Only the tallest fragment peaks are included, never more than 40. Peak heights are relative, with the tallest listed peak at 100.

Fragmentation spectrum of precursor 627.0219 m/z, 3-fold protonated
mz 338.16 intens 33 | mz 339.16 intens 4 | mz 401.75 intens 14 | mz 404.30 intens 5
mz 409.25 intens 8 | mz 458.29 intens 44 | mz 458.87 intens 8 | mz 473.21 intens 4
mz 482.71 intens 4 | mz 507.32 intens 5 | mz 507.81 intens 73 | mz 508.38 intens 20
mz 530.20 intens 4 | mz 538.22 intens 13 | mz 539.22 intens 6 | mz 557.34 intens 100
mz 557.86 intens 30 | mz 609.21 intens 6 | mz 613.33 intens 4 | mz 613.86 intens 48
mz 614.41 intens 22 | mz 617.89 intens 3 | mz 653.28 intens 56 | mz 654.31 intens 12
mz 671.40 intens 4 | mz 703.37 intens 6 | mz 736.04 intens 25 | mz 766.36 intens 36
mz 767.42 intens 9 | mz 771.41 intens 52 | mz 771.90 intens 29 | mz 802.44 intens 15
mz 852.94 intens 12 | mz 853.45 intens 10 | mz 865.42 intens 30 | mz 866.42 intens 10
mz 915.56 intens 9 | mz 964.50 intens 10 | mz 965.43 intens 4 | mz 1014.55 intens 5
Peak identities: y2 338.16, y3 409.25, y4 538.22, y5 653.28, y6 766.36, y7 865.42, y8 964.50, y8 2+ 482.71, b1 404.30, b4 703.37, b5 802.44, b5 2+ 401.75, b6 915.56, b6 2+ 458.29, b7 1014.55, b7 2+ 507.81, b8 2+ 557.34, b9 2+ 613.86, b10 2+ 671.40, b11 2+ 736.04, b12 2+ 771.41, b13 2+ 852.94, y5 isotope 654.31, y6 isotope 767.42, y7 isotope 866.42, y8 isotope 965.43
Possible identities: {"(+304.21)-VPSDVLVVLDEAYR": 0.99}
Modified residues: a TMTpro tag on the N-terminus | Explained intensity: 81% | Bond coverage: 11 of 13 | Measured neutral mass: 1878.044 Da

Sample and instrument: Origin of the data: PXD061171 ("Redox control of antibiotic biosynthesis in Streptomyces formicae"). The analysed material came from Streptomyces formicae. Experimental condition: material: whole-cell biomass; medium: SFM agar; time: 5 days growth. Enzymatic digestion was performed using trypsin. Instrument: Orbitrap Eclipse; fragmentation: CID. The fragment scans are low resolution (about ±0.5 m/z).